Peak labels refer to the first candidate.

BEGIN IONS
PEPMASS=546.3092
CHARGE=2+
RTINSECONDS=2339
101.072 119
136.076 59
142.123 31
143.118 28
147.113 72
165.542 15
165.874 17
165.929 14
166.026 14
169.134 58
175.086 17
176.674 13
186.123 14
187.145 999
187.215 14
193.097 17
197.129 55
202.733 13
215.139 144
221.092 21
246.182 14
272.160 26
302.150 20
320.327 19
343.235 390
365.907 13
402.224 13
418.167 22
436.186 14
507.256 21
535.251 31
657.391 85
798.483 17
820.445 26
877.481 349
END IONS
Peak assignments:
147.113: y1
246.182: y2
343.235: y3
657.391: y6
877.481: y8
215.139: b2
272.160: b3
402.224: y7-NH3^2
197.129: b2-H2O
187.145: a2
193.097: internal GY-CO
221.092: internal GY
436.186: internal GYTN
136.076: imm(Y)
First choice: TLGYTNVPVK (firm)
Modifications: none; Elemental formula: C50H82N12O15; Bond coverage: 6 of 9; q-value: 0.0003; Taxon: Bacillus amyloliquefaciens; Precursor neutral mass: 1090.604 Da

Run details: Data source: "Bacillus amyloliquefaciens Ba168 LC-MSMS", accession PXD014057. Sample origin: Bacillus amyloliquefaciens. Experimental condition: strain: Ba168 (CGMCC 6462); material: culture supernatant proteins; medium: inorganic nitrogen medium (glucose, ammonium sulfate); time: 72 h; extract: ammonium sulfate precipitate, tryptic digest. The protein sample was treated with trypsin for digestion. What were the spectra measured on? Q Exactive.